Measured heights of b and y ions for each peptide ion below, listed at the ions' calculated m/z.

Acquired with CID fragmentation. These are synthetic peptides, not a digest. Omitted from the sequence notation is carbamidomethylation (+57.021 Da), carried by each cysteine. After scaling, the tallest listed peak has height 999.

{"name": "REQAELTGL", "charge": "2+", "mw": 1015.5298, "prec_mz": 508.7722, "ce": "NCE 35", "mz": [828.421, 727.373, 290.171, 614.289, 885.442, 189.123, 403.255, 414.714, 443.225, 485.247, 532.298, 414.210, 603.335, 364.190, 286.151, 731.393], "intensity": [999, 876, 484, 443, 402, 391, 391, 381, 299, 216, 72, 51, 41, 31, 21, 21], "assignment": ["b7", "b6", "y3", "b5", "b8", "y2", "y4", "b7++", "b8++", "b4", "y5", "b3", "y6", "b6++", "b2", "y7"]}

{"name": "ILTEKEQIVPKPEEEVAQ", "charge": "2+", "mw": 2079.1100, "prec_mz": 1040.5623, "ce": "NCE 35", "mz": [1026.510, 1054.614, 967.528, 1125.579, 955.546, 932.009, 801.362, 842.462, 927.478, 714.403, 1279.762, 882.475, 1238.663, 1495.764, 585.361, 812.433, 876.954, 929.457, 1151.667, 1366.721, 1505.857, 984.020, 1634.900, 457.266, 817.954, 1623.859, 1763.943, 563.293, 575.267, 748.386, 753.432, 1863.011], "intensity": [999, 929, 769, 669, 629, 280, 230, 170, 130, 120, 120, 100, 100, 100, 70, 70, 50, 50, 50, 50, 50, 40, 40, 20, 20, 20, 20, 10, 10, 10, 10, 10], "assignment": ["y9", "b9", "b17++", "y10", "b8", "b16++", "y7", "b7", "y16++", "b6", "b11", "b15++", "y11", "y13", "b5", "y14++", "y15++", "y8", "b10", "y12", "b13", "y17++", "b14", "b4", "b14++", "y14", "b15", "y10++", "y5", "y13++", "b13++", "b16"]}

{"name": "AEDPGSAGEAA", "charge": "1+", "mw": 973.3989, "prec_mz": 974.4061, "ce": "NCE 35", "mz": [885.358, 659.299, 814.321, 628.257, 774.326, 685.279, 557.220], "intensity": [999, 839, 689, 380, 340, 180, 60], "assignment": ["b10", "y8", "b9", "b7", "y9", "b8", "b6"]}

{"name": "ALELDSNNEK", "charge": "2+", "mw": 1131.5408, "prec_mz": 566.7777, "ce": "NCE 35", "mz": [706.300, 819.384, 948.427, 591.273, 314.171, 474.717, 185.128, 427.255, 542.282, 504.241, 531.259, 390.198, 629.314, 986.443, 276.155, 353.654, 857.400, 743.357, 296.140], "intensity": [999, 899, 879, 410, 390, 320, 280, 270, 240, 130, 110, 70, 50, 50, 40, 40, 30, 20, 10], "assignment": ["y6", "y7", "y8", "y5", "b3", "y8++", "b2", "b4", "b5", "y4", "y9++", "y3", "b6", "b9", "y2", "y6++", "b8", "b7", "y5++"]}

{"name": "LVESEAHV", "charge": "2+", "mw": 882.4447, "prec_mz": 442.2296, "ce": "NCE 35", "mz": [671.299, 213.160, 542.257, 342.202, 383.690, 326.182, 770.368, 429.234, 455.225, 558.277, 336.153, 385.688], "intensity": [999, 350, 160, 60, 60, 50, 30, 20, 20, 20, 10, 10], "assignment": ["y6", "b2", "y5", "b3", "b7++", "y3", "y7", "b4", "y4", "b5", "y6++", "y7++"]}

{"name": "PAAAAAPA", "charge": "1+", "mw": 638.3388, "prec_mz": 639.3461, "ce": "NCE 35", "mz": [382.208, 550.298, 311.171, 258.145, 240.134, 329.182, 400.219, 453.246], "intensity": [999, 220, 180, 170, 160, 80, 20, 20], "assignment": ["b5", "b7", "b4", "y3", "b3", "y4", "y5", "b6"]}

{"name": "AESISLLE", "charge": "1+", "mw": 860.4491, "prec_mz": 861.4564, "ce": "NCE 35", "mz": [714.403, 601.319, 661.377, 461.261, 401.203, 488.235, 574.345, 261.145, 288.119, 374.229], "intensity": [999, 766, 216, 200, 100, 100, 100, 33, 33, 17], "assignment": ["b7", "b6", "y6", "y4", "b4", "b5", "y5", "y2", "b3", "y3"]}

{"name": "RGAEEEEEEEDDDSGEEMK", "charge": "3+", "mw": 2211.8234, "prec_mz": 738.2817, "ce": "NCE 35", "mz": [903.825, 1033.866, 1025.373, 968.346, 594.736, 810.793, 767.277, 652.250, 593.260, 680.292, 910.346, 930.380, 530.215, 709.763, 795.319, 801.337, 1059.422, 1154.415, 407.196, 706.754, 672.295, 577.711, 278.153, 642.233, 839.303, 465.694, 1188.465, 536.238, 414.210, 543.252, 771.275, 513.190, 1000.358, 401.172, 1303.492, 340.650, 398.163, 272.130, 835.797, 1028.868, 336.651, 455.677, 900.318, 964.839], "intensity": [999, 889, 859, 809, 769, 679, 629, 490, 450, 440, 380, 380, 340, 320, 290, 270, 270, 270, 250, 240, 220, 200, 150, 140, 140, 130, 130, 110, 90, 90, 70, 50, 50, 40, 40, 30, 30, 20, 20, 20, 10, 10, 10, 10], "assignment": ["b16++", "b18++", "y9", "b17++", "b10++", "b14++", "b13++", "b11++", "y5", "y6", "y8", "b8", "b9++", "b12++", "y7", "b7", "b9", "y10", "y3", "y12++", "b6", "y10++", "y2", "y11++", "b15++", "b8++", "b10", "y4", "b4", "b5", "y13++", "y9++", "y17++", "b7++", "b11", "y6++", "y7++", "b5++", "y14++", "y18++", "b6++", "y8++", "y15++", "y16++"]}

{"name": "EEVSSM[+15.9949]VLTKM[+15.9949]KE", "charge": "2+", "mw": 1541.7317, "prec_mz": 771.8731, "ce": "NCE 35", "mz": [698.347, 642.831, 707.352, 652.333, 551.286, 593.296, 634.299, 679.260, 1267.591, 864.486, 1011.521, 1185.585, 259.092, 276.155, 423.191, 506.264, 560.781, 891.413, 992.461, 1098.553, 358.161, 549.780, 1120.555], "intensity": [999, 646, 646, 411, 235, 235, 235, 235, 235, 176, 176, 176, 118, 118, 118, 118, 118, 118, 118, 118, 59, 59, 59], "assignment": ["b12++", "y11++", "y12++", "y5", "y4", "y10++", "b11++", "b6", "b11", "y7", "y8", "y10", "b2", "y2", "y3", "y8++", "b10++", "b8", "b9", "y9", "b3", "y9++", "b10"]}

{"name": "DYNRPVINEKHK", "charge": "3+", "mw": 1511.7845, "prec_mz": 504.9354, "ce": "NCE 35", "mz": [617.854, 486.749, 745.363, 482.782, 683.847, 655.352, 429.727, 373.185, 551.270, 279.098, 284.172, 541.309, 549.242, 858.447, 323.651, 384.722, 412.267, 560.833, 615.317, 699.386, 1101.532, 1229.627, 275.124, 434.256], "intensity": [999, 666, 611, 500, 444, 389, 278, 222, 222, 166, 166, 166, 166, 166, 111, 111, 111, 111, 111, 111, 111, 111, 55, 55], "assignment": ["y10++", "b8++", "b6", "y8++", "b11++", "y5", "b7++", "b6++", "b9++", "b2", "y2", "y4", "b4", "b7", "b5++", "y6++", "y3", "y9++", "b10++", "y11++", "b9", "b10", "b4++", "y7++"]}